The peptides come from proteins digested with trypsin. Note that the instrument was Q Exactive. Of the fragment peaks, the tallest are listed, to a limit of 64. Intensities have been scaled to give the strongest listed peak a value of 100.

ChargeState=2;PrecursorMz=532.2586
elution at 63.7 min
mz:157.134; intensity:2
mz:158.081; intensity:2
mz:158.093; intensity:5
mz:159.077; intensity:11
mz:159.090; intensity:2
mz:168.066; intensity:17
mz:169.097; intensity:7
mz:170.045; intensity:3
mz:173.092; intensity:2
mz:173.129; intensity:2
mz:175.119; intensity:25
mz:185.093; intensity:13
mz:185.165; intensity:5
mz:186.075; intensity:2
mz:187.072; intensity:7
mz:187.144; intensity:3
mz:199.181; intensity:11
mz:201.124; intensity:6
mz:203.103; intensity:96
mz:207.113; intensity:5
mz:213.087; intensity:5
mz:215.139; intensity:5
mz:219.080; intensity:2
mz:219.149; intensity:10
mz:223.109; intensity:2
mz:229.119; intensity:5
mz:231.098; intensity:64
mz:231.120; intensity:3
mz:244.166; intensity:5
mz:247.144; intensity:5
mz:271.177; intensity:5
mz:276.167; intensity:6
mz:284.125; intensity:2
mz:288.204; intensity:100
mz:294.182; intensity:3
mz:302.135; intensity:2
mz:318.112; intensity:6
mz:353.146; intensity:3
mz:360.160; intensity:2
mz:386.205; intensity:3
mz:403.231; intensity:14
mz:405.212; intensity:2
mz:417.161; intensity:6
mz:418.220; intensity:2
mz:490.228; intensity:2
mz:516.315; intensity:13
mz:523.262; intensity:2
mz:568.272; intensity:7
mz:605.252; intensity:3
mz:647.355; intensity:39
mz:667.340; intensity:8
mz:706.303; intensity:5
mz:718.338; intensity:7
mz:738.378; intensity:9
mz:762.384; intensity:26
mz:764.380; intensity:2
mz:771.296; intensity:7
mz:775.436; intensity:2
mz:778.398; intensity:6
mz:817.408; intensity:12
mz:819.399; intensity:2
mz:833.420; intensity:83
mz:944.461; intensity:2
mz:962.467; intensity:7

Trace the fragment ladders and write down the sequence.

For the precursor at m/z 532.2586 in charge state 2+, the neutral mass is 1062.503 Da.

The y-ion series, read from the C-terminus, with a start of 19.018 (water plus a proton):
y1 175.119: +156.101 = R
y2 288.204: +113.085 = L/I
y3 403.231: +115.027 = D
y4 516.315: +113.084 = L/I
y5 647.355: +131.040 = M
y6 762.384: +115.029 = D
y7 833.420: +71.036 = A
y8 962.467: +129.047 = E
Interval from the last y ion to the full peptide (MH+): 101.04 = T

b-ion ladder, read starting at the N-terminus, from a single proton (1.007):
b2 231.098: +230.091 = perhaps E + T, or M + V (order unknown)
b3 302.135: +71.037 = A
b4 417.161: +115.026 = D

With a calculated mass of 1062.502 Da, TEADMIDLR is the matched peptide. Caveat: nothing in these steps tells L from I.

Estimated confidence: almost certain
Identified fragments: 175.119 is y1; 288.204 is y2; 403.231 is y3; 516.315 is y4; 647.355 is y5; 762.384 is y6; 833.420 is y7; 962.467 is y8; 231.098 is b2; 302.135 is b3; 417.161 is b4; 158.093 is y1-NH3; 271.177 is y2-NH3; 386.205 is y3-NH3; 944.461 is y8-H2O; 213.087 is b2-H2O; 284.125 is b3-H2O; 203.103 is a2; 159.077 is int AD-CO; 187.072 is int AD; 201.124 is int ID-CO; 229.119 is int ID; 318.112 is int ADM; 360.160 is int DMI